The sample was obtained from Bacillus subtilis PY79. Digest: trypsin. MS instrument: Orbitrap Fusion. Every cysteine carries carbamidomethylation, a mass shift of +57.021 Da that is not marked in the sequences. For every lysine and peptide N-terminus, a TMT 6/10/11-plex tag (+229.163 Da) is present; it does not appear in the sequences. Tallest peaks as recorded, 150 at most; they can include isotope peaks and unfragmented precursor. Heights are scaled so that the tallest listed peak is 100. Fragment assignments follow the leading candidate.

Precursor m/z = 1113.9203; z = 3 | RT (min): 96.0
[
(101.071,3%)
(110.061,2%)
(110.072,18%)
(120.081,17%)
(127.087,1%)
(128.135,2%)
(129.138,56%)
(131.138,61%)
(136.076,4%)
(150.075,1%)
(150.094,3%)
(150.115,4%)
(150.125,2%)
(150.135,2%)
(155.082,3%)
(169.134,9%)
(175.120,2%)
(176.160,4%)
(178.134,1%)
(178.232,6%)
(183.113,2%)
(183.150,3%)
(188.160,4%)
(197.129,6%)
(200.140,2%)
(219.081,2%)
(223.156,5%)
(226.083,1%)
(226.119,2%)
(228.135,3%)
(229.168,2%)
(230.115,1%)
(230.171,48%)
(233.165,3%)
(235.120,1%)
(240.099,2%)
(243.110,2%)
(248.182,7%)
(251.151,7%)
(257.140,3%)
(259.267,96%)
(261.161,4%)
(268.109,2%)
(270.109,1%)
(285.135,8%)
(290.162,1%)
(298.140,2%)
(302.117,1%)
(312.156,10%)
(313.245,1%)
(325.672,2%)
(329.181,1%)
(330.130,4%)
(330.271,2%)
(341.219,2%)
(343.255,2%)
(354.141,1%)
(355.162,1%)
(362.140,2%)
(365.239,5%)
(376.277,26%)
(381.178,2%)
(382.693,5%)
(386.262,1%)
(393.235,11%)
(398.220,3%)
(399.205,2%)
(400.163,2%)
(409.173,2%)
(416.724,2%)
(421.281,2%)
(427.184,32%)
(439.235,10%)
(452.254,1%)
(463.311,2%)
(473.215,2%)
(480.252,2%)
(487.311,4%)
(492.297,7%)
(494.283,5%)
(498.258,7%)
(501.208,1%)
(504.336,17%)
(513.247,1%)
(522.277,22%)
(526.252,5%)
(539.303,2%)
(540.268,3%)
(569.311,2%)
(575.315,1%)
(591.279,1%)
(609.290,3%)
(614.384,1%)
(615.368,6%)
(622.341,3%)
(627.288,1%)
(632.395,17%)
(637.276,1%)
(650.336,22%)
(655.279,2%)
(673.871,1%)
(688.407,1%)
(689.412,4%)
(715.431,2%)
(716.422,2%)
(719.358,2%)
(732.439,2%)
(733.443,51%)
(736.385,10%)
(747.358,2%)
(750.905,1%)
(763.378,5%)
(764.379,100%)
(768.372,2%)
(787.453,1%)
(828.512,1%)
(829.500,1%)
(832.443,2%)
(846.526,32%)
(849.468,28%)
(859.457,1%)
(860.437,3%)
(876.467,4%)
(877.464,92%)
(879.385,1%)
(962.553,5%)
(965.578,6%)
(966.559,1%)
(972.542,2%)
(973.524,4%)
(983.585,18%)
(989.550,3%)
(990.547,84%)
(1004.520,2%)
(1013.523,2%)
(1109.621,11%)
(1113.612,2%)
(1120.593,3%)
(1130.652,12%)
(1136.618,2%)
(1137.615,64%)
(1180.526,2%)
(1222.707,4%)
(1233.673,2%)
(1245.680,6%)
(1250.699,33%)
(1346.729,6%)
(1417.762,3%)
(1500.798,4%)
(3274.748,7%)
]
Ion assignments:
- imm(Q), 101.071
- imm(H), 110.072
- imm(F), 120.081
- tag reporter, 128.135
- tag reporter, 129.138
- tag reporter, 131.138
- imm(Y), 136.076
- PV-CO internal, 169.134
- PV internal, 197.129
- NI-CO internal, 200.140
- M[Oxidation]A internal, 219.081
- HL-CO internal, 223.156
- NI internal, 228.135
- TQ internal, 230.115
- tag ion, 230.171
- IF-CO internal, 233.165
- QN internal, 243.110
- HL internal, 251.151
- FH-CO internal, 257.140
- IF internal, 261.161
- FH internal, 285.135
- PVD internal, 312.156
- VDD internal, 330.130
- NII internal, 341.219
- DVM[Oxidation] internal, 362.140
- a1, 365.239
- y1, 376.277
- b1, 393.235
- FHL internal, 398.220
- DFH internal, 400.163
- PVDD internal, 427.184
- y2-NH3, 487.311
- y6++, 492.297
- a2, 494.283
- TDFH internal, 501.208
- y2, 504.336
- DFHL internal, 513.247
- b2, 522.277
- PVDDV internal, 526.252
- y3-H2O, 614.384
- y3-NH3, 615.368
- a3, 622.341
- y3, 632.395
- b3, 650.336
- y9++, 673.871
- y4-H2O, 715.431
- y4-NH3, 716.422
- y4, 733.443
- a4, 736.385
- b4-NH3, 747.358
- b4, 764.379
- y5-H2O, 828.512
- y5-NH3, 829.500
- y12++, 832.443
- y5, 846.526
- a5, 849.468
- b5-H2O, 859.457
- b5-NH3, 860.437
- b5, 877.464
- a6, 962.553
- y6-H2O, 965.578
- y6-NH3, 966.559
- b6-H2O, 972.542
- b6-NH3, 973.524
- y6, 983.585
- b6, 990.547
- a7, 1109.621
- b7-NH3, 1120.593
- y7, 1130.652
- b7, 1137.615
- a8, 1222.707
- b8-NH3, 1233.673
- y8, 1245.680
- b8, 1250.699
- y9, 1346.729
- y10, 1417.762
- y11-CH4SO, 1500.798
Possible peptides:
1) YEQNIIFLPVDDVM[Oxidation]ATDFHLTQQK - 99%
Mass error: +3.8 ppm; Explained intensity: 80%; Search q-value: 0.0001; Protein: Uncharacterized protein YqhO (yqhO, P54513); Residues: 247-270; Species: Bacillus subtilis; Precursor neutral mass: 3338.739 Da; Stretches of unproven order: P9-D12, V13-M14